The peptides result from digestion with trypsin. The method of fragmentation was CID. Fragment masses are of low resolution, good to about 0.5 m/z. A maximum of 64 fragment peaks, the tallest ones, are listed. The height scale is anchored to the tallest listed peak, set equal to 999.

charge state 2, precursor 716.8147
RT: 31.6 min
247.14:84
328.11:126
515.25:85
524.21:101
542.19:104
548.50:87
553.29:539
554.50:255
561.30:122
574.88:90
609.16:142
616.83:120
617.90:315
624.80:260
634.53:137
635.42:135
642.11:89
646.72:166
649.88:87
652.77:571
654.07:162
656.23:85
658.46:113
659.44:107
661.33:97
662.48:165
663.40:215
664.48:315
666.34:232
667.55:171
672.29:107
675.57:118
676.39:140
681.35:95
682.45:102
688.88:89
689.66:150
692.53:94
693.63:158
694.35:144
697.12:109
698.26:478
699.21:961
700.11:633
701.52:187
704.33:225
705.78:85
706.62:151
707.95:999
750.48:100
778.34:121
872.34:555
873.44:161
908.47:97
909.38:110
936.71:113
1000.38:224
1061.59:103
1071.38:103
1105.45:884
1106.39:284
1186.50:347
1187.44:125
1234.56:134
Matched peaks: 247.14 = b2 | 561.30 = b5 | 707.95 = prec-H2O++ | 872.34 = y8 | 873.44 = y8 M+1 | 1000.38 = y9 | 1071.38 = y10 | 1105.45 = b11-H2O | 1186.50 = y11 | 1187.44 = y11 M+1
Proposed sequence: VFDAQGDESSSYK
Confidence in the match: confident
PTMs: none
Theoretical neutral mass: 1431.6154 Da
Precursor error: -0.4 ppm
Explained intensity: 26%
Cleavages seen: 4 of 12
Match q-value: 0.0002
Order not shown by the fragments: V1-F2, G6-K13